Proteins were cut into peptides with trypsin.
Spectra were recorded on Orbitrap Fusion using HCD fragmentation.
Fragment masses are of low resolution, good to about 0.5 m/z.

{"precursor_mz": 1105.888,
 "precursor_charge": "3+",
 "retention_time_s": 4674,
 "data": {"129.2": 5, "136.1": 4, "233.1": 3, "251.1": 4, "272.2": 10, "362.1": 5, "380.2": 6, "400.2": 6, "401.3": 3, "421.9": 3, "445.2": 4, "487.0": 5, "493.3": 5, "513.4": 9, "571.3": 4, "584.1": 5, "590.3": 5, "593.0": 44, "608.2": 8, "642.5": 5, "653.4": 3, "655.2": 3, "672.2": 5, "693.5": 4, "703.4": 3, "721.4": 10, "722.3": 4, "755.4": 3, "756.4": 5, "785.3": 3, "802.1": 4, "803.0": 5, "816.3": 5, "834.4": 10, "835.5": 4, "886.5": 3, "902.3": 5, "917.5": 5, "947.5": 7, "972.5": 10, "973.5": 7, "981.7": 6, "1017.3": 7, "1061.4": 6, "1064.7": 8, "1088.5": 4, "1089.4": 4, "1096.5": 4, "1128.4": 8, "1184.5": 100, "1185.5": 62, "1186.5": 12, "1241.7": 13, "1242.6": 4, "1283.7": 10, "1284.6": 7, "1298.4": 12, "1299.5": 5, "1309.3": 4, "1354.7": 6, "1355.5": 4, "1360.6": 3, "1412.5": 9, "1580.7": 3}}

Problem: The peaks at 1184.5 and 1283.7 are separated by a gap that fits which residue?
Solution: The gap equals 99.2 and corresponds to valine (V), which has a residue mass of 99.1.

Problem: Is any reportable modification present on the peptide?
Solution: No, none to report.

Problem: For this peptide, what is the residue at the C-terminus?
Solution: It is arginine (R).

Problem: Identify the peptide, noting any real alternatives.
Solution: YSEIDIILLKGDVEEDEAVPDSEQDIKPR
P(correct): 99%
Competing matches: none in contention

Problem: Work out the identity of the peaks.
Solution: 272.2 y2, 400.2 y3, 513.4 y4, 756.4 y6, 972.5 y8, 1184.5 y10, 593.0 y10++, 1283.7 y11, 642.5 y11++, 1064.7 y19++, 1128.4 y20++, 1241.7 y22++, 1298.4 y23++, 1412.5 y25++, 251.1 b2, 380.2 b3, 493.3 b4, 608.2 b5, 721.4 b6, 834.4 b7, 947.5 b8, 1360.6 b12, 981.7 b17++, 1580.7 y14-H2O, 233.1 b2-H2O, 362.1 b3-H2O, 590.3 b5-H2O, 703.4 b6-H2O, 816.3 b7-H2O, 722.3 b6 13C, 835.5 b7 13C, 973.5 y8 13C, 1185.5 y10 13C, 1284.6 y11 13C

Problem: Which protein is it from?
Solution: Transportin-2 (TNPO2, O14787), residues 308 to 336.